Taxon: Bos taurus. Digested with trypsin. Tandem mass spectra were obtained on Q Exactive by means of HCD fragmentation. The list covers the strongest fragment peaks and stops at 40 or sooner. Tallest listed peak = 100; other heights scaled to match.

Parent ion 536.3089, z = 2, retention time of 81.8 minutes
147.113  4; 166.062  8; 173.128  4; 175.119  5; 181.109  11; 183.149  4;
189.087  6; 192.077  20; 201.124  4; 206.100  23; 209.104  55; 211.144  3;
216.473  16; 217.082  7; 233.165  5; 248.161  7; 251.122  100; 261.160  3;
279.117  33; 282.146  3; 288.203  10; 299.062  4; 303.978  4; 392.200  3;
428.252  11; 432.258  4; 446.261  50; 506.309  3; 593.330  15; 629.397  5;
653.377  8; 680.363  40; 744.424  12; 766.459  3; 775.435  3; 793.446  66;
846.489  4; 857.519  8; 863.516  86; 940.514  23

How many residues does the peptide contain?
Length: 9 residues.

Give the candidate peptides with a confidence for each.
1) AHPLFAFLR (prob. 99%)

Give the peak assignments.
863.516	y(7)
209.104	b(2)
181.109	a(2)
288.203	y(2)
653.377	y(5)
175.119	y(1)
432.258	y(7)²⁺
846.489	y(7)-NH3
506.309	y(4)
766.459	y(6)
Apparently also in the isolation window: MFLSFPTTK (2+, m/z 536.28): y(1) 147.113, y(2) 248.161, b(2) 279.117, b(3) 392.200, y(4) 446.261, y(5) 593.330, y(6) 680.363, y(7) 793.446, y(8) 940.514